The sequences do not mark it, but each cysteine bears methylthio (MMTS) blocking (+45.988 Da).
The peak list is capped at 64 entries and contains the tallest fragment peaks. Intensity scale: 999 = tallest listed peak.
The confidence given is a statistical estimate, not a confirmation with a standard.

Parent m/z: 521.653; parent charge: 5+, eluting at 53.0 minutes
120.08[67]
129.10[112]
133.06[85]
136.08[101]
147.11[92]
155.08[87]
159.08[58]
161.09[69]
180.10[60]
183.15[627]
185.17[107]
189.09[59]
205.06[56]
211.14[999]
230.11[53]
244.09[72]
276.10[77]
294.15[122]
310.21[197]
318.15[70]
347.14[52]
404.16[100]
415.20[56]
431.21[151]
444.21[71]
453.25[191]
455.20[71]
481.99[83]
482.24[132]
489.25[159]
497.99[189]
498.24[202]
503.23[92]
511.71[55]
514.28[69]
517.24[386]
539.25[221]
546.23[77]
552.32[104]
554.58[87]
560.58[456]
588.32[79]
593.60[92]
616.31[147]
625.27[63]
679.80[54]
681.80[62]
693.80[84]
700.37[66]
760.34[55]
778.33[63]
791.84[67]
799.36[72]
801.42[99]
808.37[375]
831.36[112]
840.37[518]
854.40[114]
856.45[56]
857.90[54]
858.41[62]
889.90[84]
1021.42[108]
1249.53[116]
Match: IM[Oxidation]GAAGVPLVPGYHGHEQDIDHM[Oxidation]K [90%]
Mods: oxidation on M2 and oxidation on M23
Molecular formula: C113H174N32O35S2
Neutral mass: 2603.229 Da
Order taken from the database: I1-G3, A4-G6, P8-L9, G12-Y13, H14-I20
Fragment ions:
120.08[67] ?
129.10[112] y1-H2O
133.06[85] ?
136.08[101] imm(Y)
147.11[92] y1
155.08[87] ?
159.08[58] ?
161.09[69] ?
180.10[60] ?
183.15[627] ?
185.17[107] ?
189.09[59] ?
205.06[56] ?
211.14[999] ?
230.11[53] ?
244.09[72] ?
276.10[77] M[Oxidation]GA internal
294.15[122] y2
310.21[197] VPL internal
318.15[70] b3
347.14[52] M[Oxidation]GAA internal
404.16[100] ?
415.20[56] ?
431.21[151] y3
444.21[71] ?
453.25[191] b6-CH4SO
455.20[71] PGYH internal
481.99[83] ?
482.24[132] y4-CH4SO
489.25[159] a6
497.99[189] ?
498.24[202] ?
503.23[92] ?
511.71[55] ?
514.28[69] ?
517.24[386] b6
539.25[221] ?
546.23[77] y4
552.32[104] b7-CH4SO
554.58[87] ?
560.58[456] y14+++
588.32[79] a7
593.60[92] y15+++
616.31[147] b7
625.27[63] ?
679.80[54] ?
681.80[62] y11++
693.80[84] ?
700.37[66] ?
760.34[55] ?
778.33[63] ?
791.84[67] y13++
799.36[72] ?
801.42[99] ?
808.37[375] y14-CH4SO++
831.36[112] y14-H2O++
840.37[518] y14++
854.40[114] ?
856.45[56] ?
857.90[54] y15-CH4SO++
858.41[62] y15-CH4SO++ M+1
889.90[84] y15++
1021.42[108] ?
1249.53[116] ?

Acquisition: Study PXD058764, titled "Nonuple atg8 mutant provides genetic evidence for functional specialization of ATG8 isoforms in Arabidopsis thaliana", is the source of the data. Origin (species): Arabidopsis thaliana. Sample details: strain: Col-0; material: seedlings, 7-day-old; extract: streptavidin pull-down of biotinylated proteins, on-bead trypsin digest. The proteins were cleaved with trypsin. Setup: Orbitrap Exploris 480, HCD.